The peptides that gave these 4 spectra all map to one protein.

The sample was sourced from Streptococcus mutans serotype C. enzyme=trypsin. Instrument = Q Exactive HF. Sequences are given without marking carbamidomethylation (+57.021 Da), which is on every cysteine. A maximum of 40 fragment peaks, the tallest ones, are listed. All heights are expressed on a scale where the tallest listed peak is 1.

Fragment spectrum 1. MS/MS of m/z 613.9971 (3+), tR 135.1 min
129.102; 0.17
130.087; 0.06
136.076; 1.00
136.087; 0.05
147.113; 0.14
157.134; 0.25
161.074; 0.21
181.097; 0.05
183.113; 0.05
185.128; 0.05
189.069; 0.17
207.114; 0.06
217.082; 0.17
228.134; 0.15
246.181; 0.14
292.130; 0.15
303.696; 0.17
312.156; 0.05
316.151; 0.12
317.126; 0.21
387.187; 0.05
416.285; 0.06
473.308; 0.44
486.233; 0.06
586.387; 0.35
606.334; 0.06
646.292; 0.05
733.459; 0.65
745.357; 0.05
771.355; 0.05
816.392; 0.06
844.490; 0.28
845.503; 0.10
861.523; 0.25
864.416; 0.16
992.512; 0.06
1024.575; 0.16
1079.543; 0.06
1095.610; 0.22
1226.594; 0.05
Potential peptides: {"GMQLSEVAYQFLGGLVK": "fairly confident"}
Fragment annotation:
mz,ion
147.113,y(1)
246.181,y(2)
416.285,y(4)
473.308,y(5)
586.387,y(6)
733.459,y(7)
861.523,y(8)
1024.575,y(9)
1095.610,y(10)
189.069,b(2)
317.126,b(3)
646.292,b(6)
745.357,b(7)
816.392,b(8)
129.102,y(1)-H2O
130.087,y(1)-NH3
844.490,y(8)-NH3
161.074,a(2)
217.082,int SE
228.134,int LGG
292.130,int YQ
316.151,int SEV
387.187,int SEVA
136.076,immonium Y

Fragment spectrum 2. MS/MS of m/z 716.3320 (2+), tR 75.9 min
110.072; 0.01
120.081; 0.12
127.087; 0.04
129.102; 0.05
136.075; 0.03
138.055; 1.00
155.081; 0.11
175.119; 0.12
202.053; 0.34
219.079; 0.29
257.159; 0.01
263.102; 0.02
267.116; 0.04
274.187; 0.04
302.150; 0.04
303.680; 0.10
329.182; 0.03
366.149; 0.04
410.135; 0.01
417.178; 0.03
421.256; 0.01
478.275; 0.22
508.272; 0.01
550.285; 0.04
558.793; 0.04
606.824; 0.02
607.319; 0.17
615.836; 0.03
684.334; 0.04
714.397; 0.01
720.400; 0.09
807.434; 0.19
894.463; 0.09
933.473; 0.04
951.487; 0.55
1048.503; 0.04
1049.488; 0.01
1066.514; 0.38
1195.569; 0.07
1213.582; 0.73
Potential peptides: {"AM(ox)FDGSSIEGFVR": "confident"}
Fragment annotation:
mz,ion
175.119,y(1)
274.187,y(2)
421.256,y(3)
478.275,y(4)
607.319,y(5)
720.400,y(6)
807.434,y(7)
894.463,y(8)
951.487,y(9)
1066.514,y(10)
1213.582,y(11)
219.079,b(2)
366.149,b(3)
257.159,y(2)-NH3
933.473,y(9)-H2O
1048.503,y(10)-H2O
1049.488,y(10)-NH3
1195.569,y(11)-H2O
155.081,b(2)-CH4SO
302.150,b(3)-CH4SO
417.178,b(4)-CH4SO
684.334,p-CH4SO(2+)
263.102,int FD
410.135,int M(ox)FD
120.081,immonium F

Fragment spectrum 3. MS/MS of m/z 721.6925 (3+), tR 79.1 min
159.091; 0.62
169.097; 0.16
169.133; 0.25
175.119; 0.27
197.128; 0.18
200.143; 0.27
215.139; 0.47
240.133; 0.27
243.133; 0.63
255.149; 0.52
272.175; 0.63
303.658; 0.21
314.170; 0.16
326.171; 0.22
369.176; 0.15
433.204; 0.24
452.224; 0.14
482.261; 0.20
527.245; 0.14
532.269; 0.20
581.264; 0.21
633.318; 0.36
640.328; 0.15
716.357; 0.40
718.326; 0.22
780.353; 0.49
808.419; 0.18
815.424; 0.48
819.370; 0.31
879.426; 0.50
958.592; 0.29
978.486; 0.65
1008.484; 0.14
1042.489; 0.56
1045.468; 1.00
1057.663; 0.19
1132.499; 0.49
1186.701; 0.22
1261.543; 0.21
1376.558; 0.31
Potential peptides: {"IEAPAPVESNIYVM(ox)TVEER": "confident"}
Fragment annotation:
mz,ion
175.119,y(1)
433.204,y(3)
532.269,y(4)
633.318,y(5)
780.353,y(6)
879.426,y(7)
1042.489,y(8)
243.133,b(2)
314.170,b(3)
482.261,b(5)
1008.484,b(10)
716.357,y(6)-CH4SO
815.424,y(7)-CH4SO
978.486,y(8)-CH4SO
215.139,a(2)
240.133,int APA
326.171,int PVE
369.176,int EAPA
527.245,int PVESN
640.328,int PVESNI
Probably co-isolated: WLGMDWDESPETHENYR (3+, m/z 722.30): y(3) 452.224, y(4) 581.264, y(5) 718.326, y(6) 819.370, y(8) 1045.468, y(9) 1132.499, y(10) 1261.543

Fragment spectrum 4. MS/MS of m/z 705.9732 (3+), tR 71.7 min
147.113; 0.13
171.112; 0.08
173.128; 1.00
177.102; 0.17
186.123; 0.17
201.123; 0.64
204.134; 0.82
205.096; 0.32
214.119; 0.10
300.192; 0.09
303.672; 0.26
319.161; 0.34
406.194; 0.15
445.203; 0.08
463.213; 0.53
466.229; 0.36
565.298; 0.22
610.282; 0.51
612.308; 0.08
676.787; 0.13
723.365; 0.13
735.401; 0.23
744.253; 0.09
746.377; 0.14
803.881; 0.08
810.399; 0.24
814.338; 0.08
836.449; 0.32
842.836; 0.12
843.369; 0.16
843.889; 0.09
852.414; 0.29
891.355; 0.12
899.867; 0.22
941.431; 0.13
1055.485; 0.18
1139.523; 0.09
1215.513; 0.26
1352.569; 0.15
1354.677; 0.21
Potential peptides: {"FGINGSGMHCNMSLFGSDGK": "confident"}
Fragment annotation:
mz,ion
147.113,y(1)
204.134,y(2)
319.161,y(3)
406.194,y(4)
463.213,y(5)
610.282,y(6)
723.365,y(7)
810.399,y(8)
941.431,y(9)
1055.485,y(10)
1215.513,y(11)
1352.569,y(12)
676.787,y(12)(2+)
814.338,y(15)(2+)
899.867,y(17)(2+)
205.096,b(2)
186.123,y(2)-H2O
445.203,y(5)-H2O
891.355,y(17)-NH3(2+)
177.102,a(2)
171.112,int GI
173.128,int SL-CO
201.123,int SL

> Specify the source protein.
Glutamine synthetase (glnA, A0AAX1K149).

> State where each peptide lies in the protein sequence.
AMFDGSSIEGFVR (51-63), FGINGSGMHCNMSLFGSDGK (238-257), GMQLSEVAYQFLGGLVK (268-284), IEAPAPVESNIYVMTVEER (366-384).

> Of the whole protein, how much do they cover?
69/448 residues (15%).